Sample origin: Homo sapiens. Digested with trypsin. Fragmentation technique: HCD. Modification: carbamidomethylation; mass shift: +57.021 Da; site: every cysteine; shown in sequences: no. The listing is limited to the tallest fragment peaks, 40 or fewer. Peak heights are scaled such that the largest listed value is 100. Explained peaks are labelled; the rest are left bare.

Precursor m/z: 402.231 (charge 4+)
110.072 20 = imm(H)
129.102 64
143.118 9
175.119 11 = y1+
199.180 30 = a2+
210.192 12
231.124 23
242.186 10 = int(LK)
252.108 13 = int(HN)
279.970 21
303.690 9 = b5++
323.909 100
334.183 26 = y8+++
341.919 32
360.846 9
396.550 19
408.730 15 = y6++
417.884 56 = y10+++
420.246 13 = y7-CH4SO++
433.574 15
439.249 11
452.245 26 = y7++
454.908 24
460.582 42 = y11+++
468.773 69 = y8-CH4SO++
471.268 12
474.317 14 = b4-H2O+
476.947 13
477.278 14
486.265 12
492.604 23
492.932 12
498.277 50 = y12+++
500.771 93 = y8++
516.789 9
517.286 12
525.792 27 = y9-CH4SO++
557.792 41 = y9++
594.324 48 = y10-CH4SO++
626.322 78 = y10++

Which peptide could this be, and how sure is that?
LLKHNPSQRPM[Oxidation]LR (firm, 99%)

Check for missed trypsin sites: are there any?
Yes: after K3 (1 in all).